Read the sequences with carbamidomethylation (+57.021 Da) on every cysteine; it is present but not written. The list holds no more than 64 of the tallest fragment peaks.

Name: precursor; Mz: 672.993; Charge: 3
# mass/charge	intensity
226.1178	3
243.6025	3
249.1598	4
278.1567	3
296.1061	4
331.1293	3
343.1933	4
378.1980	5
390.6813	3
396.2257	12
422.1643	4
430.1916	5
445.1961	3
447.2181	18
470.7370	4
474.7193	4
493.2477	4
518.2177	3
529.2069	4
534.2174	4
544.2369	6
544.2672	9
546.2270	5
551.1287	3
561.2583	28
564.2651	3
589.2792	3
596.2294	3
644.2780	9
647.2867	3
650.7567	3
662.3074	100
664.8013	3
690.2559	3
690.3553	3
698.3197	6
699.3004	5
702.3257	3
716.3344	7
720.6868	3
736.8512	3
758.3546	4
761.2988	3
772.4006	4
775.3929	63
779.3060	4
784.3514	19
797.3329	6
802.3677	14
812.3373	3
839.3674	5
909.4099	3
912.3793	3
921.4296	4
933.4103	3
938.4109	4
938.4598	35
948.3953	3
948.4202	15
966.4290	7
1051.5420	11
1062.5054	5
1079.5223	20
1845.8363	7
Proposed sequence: AVATAMNGSYLYITNDQGK [99%]
Formula: C87H137N23O30S
Calculated monoisotopic mass: 2015.9622 Da
Intensity explained: 69%
Protein match: Vacuolar protein sorting/targeting protein VPS10 (PEP1, P32319)
Location: 90-108
Fragment matches: 662.3074 y6, 775.3929 y7, 938.4598 y8, 561.2583 y5, 1079.5223 b11, 447.2181 y4, 948.4202 b10-18, 802.3677 y14(2+), 396.2257 b5-18, 1051.5420 y9, 716.3344 b8, 966.4290 b10, 698.3197 b8-18, 544.2369 y5-17, 430.1916 y4-17, 1062.5054 b11-17, 699.3004 b8-17, 378.1980 int. YIT, 343.1933 b4, 758.3546 y7-17, 422.1643 int. NGSY, 921.4296 y8-17, 736.8512 y13(2+)

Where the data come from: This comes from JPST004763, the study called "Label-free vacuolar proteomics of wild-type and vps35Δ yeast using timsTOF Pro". Sample source (organism): Saccharomyces cerevisiae. Vacuoles were isolated from wild-type and vps35 deletion Saccharomyces cerevisiae grown to stationary phase and analysed by label-free proteomics. The aim was to identify retromer cargoes that accumulate in vacuoles when the retromer subunit Vps35 is missing. Isolated vacuoles digested with the iST kit; label-free DDA-PASEF on a timsTOF Pro; searched against UniProt yeast with PEAKS Studio X at 1% FDR. Sample conditions: strain: BY4741; material: isolated vacuoles; genotype: vps35 deletion; time: stationary phase. The peptides result from digestion with trypsin. Data acquired on timsTOF Pro.